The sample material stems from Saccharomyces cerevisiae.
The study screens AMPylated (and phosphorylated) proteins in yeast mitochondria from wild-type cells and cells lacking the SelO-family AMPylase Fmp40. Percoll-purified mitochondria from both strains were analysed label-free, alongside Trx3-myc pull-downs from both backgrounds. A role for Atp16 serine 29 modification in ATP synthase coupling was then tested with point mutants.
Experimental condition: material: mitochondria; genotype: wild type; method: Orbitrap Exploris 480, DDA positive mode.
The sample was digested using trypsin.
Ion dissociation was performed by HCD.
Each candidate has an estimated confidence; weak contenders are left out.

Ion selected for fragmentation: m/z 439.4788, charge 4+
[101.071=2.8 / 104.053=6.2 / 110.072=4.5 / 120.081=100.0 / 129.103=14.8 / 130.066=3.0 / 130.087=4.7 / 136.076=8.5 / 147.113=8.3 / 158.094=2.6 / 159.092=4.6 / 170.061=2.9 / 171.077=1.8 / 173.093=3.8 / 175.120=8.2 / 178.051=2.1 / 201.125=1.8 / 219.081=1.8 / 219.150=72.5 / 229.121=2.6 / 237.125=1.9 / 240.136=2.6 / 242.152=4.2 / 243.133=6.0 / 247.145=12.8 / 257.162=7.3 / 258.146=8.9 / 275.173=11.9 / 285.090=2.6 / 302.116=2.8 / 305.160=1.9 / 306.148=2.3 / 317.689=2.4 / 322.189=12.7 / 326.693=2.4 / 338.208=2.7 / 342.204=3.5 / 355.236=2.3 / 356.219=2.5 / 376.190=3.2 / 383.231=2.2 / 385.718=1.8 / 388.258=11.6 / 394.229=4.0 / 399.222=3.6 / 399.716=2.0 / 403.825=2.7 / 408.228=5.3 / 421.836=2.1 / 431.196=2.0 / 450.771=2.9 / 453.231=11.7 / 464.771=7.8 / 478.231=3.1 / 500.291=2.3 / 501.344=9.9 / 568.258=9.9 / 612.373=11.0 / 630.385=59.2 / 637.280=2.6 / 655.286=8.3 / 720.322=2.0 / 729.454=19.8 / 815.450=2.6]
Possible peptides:
1. KATIHTYLATSDMFR, 0.99
PTMs: none
Elemental formula: C78H123N21O23S
Mass error: +2.2 ppm
Intensity explained: 38%
Bond coverage: 9 of 14
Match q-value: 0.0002
Protein match: 2-isopropylmalate synthase (LEU4, P06208)
Residues: 150-164
Order not fixed by the main ion series: K1-T6
Assigned peaks: 104.053 immonium M, 110.072 immonium H, 120.081 immonium F, 136.076 immonium Y, 158.094 y1-NH3, 175.120 y1, 305.160 y2-NH3, 317.689 b6-H2O^2+, 322.189 y2, 326.693 b6^2+, 399.222 b7-H2O^2+, 399.716 b7-NH3^2+, 408.228 b7^2+, 453.231 y3, 464.771 b8^2+, 500.291 b9^2+, 568.258 y4, 637.280 y5-H2O, 655.286 y5, 815.450 b7
Probably mixed in: FVELLQK, charge 2, m/z 438.77; its peaks: 147.113 y1, 247.145 b2, 275.173 y2, 376.190 b3, 388.258 y3, 501.344 y4, 630.385 y5, 729.454 y6